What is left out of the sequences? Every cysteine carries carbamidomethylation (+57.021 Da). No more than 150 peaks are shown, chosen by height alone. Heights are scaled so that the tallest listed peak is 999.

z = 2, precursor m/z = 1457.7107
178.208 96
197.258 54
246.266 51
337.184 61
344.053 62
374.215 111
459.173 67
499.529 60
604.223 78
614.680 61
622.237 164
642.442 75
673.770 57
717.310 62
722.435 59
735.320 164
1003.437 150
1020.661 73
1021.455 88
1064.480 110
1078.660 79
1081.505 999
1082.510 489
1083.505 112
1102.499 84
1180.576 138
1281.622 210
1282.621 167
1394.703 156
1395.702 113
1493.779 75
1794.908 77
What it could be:
* [Acetyl]-TAEDYLGQTVTEAVITVPAYFNDAQR (prob. 0.40)
* something unlisted (prob. 0.60)
Measured neutral mass: 2913.407 Da
Peak labels: y(9) (1081.505) | y(9) isotope (1082.510) | y(11) (1281.622) | y(11) isotope (1282.621) | b(6) (735.320) | b(5) (622.237) | y(12) (1394.703) | b(9)-H2O (1003.437) | y(10) (1180.576) | y(12) isotope (1395.702) | y(9) 2nd isotope (1083.505) | y(3) (374.215) | y(9)-NH3 (1064.480) | b(9) (1021.455) | b(10)-H2O (1102.499) | b(5)-H2O (604.223) | y(16) (1794.908) | y(13) (1493.779) | b(4) (459.173) | b(6)-H2O (717.310)

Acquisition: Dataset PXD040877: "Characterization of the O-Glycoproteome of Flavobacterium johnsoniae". This sample is of Flavobacterium johnsoniae UW101 origin. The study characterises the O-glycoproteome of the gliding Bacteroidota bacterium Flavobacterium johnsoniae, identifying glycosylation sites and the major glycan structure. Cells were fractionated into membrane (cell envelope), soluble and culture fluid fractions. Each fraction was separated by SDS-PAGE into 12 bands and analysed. Proteins were digested with trypsin. Instrument used: Orbitrap Fusion Lumos.